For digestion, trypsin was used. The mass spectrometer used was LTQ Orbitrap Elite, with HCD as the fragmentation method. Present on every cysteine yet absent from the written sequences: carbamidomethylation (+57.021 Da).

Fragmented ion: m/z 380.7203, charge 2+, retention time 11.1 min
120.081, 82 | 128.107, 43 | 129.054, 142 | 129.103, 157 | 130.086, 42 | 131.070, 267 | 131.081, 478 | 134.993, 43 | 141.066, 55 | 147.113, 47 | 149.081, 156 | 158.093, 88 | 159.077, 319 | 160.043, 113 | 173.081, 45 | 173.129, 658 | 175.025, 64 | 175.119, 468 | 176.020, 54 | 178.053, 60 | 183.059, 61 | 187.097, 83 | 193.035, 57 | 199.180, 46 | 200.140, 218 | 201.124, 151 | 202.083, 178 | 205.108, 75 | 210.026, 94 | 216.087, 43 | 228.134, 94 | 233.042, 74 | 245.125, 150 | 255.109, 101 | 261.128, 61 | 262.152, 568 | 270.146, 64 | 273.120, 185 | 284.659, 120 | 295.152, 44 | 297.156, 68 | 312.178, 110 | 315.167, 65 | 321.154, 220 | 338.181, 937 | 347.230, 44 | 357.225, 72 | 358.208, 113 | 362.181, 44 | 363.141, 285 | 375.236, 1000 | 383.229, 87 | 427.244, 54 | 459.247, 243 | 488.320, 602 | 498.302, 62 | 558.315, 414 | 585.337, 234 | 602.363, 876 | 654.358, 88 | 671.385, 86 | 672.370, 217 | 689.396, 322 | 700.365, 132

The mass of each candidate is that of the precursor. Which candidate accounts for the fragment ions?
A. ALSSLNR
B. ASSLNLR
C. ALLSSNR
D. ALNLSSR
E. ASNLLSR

Choice E, ASNLLSR. Matched fragment ions of the b and y series: 2 for A, 4 for B, 2 for C, 3 for D and 8 for E.

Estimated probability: 0.99
Peak labels: 175.119 -> y1, 262.152 -> y2, 375.236 -> y3, 488.320 -> y4, 602.363 -> y5, 689.396 -> y6, 159.077 -> b2, 273.120 -> b3, 158.093 -> y1-17, 357.225 -> y3-18, 358.208 -> y3-17, 585.337 -> y5-17, 671.385 -> y6-18, 672.370 -> y6-17, 141.066 -> b2-18, 255.109 -> b3-18, 131.081 -> a2, 245.125 -> a3, 173.129 -> LS-28 internal, 200.140 -> NL-28 internal, 201.124 -> LS internal, 202.083 -> SN internal, 228.134 -> NL internal, 297.156 -> SNL-18 internal, 315.167 -> SNL internal